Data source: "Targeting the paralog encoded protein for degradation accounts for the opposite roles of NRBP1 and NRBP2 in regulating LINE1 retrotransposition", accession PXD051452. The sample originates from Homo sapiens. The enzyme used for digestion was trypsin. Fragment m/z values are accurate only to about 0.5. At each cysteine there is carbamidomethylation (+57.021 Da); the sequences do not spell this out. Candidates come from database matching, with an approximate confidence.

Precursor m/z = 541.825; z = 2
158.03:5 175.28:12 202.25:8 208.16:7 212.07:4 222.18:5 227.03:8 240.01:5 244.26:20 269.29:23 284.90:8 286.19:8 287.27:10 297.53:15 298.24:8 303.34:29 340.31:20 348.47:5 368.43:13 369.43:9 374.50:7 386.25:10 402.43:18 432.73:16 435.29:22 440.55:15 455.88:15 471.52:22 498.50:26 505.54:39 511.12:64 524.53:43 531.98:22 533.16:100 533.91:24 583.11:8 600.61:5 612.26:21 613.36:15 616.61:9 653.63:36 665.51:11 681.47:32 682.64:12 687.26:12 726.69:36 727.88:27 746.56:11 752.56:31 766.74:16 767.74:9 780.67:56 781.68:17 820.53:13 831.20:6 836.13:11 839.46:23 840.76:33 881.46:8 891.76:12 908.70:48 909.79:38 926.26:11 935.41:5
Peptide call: SRLNPLVQR, 99%
PTMs: none; Calculated mass: 1081.6356 Da; Bonds covered: 6 of 8; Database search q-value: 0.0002; Protein match: Protein FAM83H (FAM83H, Q6ZRV2); Position in protein: 670-678; Species: Homo sapiens; Order not fixed by the main ion series: S1-R2, P5-L6
Peak labels:
175.28,y1
303.34,y2
402.43,y3
726.69,y6
839.46,y7
244.26,b2
471.52,b4
681.47,b6
780.67,b7
908.70,b8
286.19,y2-NH3
340.31,b3-NH3
498.50,y8(2+) or y4-NH3
533.16,prec-H2O(2+)
682.64,b6 13C
781.68,b7 13C